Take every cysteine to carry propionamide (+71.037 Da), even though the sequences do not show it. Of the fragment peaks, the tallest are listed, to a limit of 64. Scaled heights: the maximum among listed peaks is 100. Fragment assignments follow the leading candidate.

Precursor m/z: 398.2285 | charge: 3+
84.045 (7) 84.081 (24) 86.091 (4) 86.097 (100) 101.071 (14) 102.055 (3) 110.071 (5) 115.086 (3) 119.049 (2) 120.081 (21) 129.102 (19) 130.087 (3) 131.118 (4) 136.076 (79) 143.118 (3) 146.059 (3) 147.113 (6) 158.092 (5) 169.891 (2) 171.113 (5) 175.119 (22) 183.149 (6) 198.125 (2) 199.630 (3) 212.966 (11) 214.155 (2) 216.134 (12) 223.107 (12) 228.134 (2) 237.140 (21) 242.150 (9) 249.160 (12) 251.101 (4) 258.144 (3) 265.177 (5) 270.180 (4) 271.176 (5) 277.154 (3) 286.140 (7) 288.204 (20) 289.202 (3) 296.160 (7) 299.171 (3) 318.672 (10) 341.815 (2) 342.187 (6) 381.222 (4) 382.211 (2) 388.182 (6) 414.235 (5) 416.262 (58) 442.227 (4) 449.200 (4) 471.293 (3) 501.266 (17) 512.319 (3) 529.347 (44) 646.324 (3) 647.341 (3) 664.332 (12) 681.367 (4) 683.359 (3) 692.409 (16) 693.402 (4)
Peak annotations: 84.045 imm. Q-NH3 | 84.081 imm. K-NH3 | 86.097 imm. L/I | 101.071 imm. Q | 136.076 imm. Y | 143.118 internal GI-CO | 158.092 y1-NH3 | 171.113 internal GI | 175.119 y1 | 198.125 b2-H2O | 214.155 internal LQ-CO | 216.134 b2 | 242.150 internal LQ | 249.160 internal IY-CO | 265.177 y4++ | 271.176 y2-NH3 | 277.154 internal IY | 286.140 internal N[Deamidated]GI | 288.204 y2 | 388.182 b4 | 414.235 internal KN[Deamidated]GI | 416.262 y3 | 449.200 internal N[Deamidated]GIY | 501.266 b5 | 512.319 y4-NH3 | 529.347 y4 | 646.324 b6-H2O | 664.332 b6 | 692.409 y5
Proposed sequence: SKN[Deamidated]GIYLQLR, probable
Theoretical neutral mass: 1191.6612 Da | Mass error: +2.1 ppm | Explained intensity: 71% | Backbone bonds with an ion: 7 of 9 | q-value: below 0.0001 | Order not shown by the fragments: S1-K2, N3-G4

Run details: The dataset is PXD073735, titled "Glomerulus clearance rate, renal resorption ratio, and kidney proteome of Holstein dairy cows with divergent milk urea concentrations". The sample was taken from Bos taurus. Proteins were proteolysed with trypsin. Instrument of acquisition: Q Exactive HF.